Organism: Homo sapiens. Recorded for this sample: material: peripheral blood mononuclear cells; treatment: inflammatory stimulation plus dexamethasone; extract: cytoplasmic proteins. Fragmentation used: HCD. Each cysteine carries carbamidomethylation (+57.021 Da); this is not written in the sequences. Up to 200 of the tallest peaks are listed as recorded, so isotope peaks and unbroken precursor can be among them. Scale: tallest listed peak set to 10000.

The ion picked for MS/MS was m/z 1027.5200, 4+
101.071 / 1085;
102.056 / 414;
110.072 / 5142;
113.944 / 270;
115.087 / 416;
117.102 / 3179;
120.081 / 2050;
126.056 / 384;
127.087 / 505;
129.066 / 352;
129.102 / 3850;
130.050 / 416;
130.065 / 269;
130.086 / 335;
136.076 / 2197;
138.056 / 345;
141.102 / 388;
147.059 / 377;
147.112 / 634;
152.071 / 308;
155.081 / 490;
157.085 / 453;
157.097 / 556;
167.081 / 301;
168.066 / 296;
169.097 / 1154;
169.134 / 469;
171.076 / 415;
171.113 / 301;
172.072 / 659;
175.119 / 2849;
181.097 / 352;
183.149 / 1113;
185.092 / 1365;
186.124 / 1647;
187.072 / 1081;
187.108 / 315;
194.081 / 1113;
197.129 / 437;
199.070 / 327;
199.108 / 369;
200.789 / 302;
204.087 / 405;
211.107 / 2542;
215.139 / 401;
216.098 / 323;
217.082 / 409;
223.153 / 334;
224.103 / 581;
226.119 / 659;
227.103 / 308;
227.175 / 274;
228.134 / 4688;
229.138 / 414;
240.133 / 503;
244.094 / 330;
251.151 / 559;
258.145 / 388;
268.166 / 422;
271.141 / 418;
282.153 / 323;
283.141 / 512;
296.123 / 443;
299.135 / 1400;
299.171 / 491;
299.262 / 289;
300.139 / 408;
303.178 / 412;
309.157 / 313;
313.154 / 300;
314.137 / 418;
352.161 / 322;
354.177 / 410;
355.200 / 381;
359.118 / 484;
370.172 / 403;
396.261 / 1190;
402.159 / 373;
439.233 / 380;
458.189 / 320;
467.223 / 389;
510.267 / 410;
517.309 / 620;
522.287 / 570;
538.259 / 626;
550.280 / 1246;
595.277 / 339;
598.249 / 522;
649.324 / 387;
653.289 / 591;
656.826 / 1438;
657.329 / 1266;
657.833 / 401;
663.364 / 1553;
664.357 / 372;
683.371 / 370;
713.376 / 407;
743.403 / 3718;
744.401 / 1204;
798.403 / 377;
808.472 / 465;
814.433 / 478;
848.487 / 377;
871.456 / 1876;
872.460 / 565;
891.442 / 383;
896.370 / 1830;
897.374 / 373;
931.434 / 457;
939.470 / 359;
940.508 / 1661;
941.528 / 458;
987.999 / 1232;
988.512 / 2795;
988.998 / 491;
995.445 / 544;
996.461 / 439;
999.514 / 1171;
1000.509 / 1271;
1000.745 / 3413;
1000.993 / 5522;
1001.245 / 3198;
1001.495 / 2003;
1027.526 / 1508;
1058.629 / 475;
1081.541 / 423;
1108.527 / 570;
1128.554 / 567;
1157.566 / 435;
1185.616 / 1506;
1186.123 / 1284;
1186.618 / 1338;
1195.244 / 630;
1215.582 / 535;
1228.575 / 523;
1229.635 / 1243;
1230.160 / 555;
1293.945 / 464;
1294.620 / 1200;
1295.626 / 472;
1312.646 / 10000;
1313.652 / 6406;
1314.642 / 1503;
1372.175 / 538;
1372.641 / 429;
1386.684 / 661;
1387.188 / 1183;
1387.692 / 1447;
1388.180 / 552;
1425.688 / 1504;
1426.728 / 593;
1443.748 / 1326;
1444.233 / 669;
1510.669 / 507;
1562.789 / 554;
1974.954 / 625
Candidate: VQPSGGPAADQDVLGEESPLGKPAMLHLPSEQGAPETLQR
Assignment confidence: very likely, 90%
Formula: C176H284N50O61S; Calculated monoisotopic mass: 4106.0379 Da; Precursor mass error: +3.2 ppm; Explained intensity: 47%; Protein match: NF-kappa-B essential modulator (IKBKG, Q9Y6K9); Protein positions: 14-53; Species: Homo sapiens; Observed mass: 4106.051 Da
Peak identities: y1 at 175.12, y2 at 303.18, y4 at 517.31, y6 at 743.40, y7 at 814.43, y8 at 871.46, y9 at 999.51, y10 at 1128.55, y11 at 1215.58, y12 at 1312.65, y12^2 at 656.83, y13^2 at 713.38, y14 at 1562.79, y17^2 at 939.47, y18^2 at 988.00, y22^2 at 1185.62, y26^2 at 1386.68, b2 at 228.13, y12-18 at 1294.62, b2-17 at 211.11, internal-GPA at 226.12, internal-PAA at 240.13, internal-PLG at 268.17, internal-GGPA at 283.14, internal-PSGG at 299.14, internal-PAM at 300.14, internal-QGAP at 354.18, internal-DQD at 359.12, internal-QPSG at 370.17, internal-PLGK at 396.26, internal-SEQG at 402.16, internal-DQDV at 458.19, internal-PSGGPA at 467.22, internal-PAMLH at 550.28, internal-PAADQD at 598.25, internal-PAMLHL at 663.36, imm Q at 101.07, imm E at 102.06, imm H at 110.07, b2+i at 229.14, y12^2+i at 657.33, y12^2+2i at 657.83, y6+i at 744.40, y8+i at 872.46, y9+i at 1000.51, y22^2+i at 1186.12, y22^2+2i at 1186.62, y12-18+i at 1295.63, y12+i at 1313.65, y26^2+i at 1387.19, y26^2+2i at 1387.69